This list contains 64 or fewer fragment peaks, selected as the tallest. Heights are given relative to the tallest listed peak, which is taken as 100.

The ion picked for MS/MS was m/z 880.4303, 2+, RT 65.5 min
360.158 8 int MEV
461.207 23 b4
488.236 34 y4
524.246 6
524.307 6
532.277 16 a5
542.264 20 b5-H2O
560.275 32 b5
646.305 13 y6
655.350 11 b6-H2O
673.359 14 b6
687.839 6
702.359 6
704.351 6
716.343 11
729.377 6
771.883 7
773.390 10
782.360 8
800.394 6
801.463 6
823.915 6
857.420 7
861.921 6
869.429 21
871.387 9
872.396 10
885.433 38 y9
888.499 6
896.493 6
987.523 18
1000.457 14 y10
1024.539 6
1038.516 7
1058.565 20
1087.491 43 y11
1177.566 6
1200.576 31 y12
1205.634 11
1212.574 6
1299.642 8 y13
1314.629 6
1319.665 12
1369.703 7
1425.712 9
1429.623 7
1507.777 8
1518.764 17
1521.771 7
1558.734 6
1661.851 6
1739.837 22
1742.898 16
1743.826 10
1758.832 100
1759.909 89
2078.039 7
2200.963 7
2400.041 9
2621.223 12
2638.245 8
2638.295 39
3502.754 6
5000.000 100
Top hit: SLMEVLSDPAAGTPEDK [90%]
Modified residues: none; Chemical formula: C74H122N18O29S; Theoretical neutral mass: 1758.8346 Da; Bond coverage: 7 of 16; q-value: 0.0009; Measured neutral mass: 1758.846 Da

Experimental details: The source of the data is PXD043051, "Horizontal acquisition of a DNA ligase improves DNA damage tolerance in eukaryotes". The sample analysed here came from Adineta vaga. Sample details: material: whole animal soluble protein extract. Protein cleavage by trypsin. Instrument for these spectra: timsTOF Pro.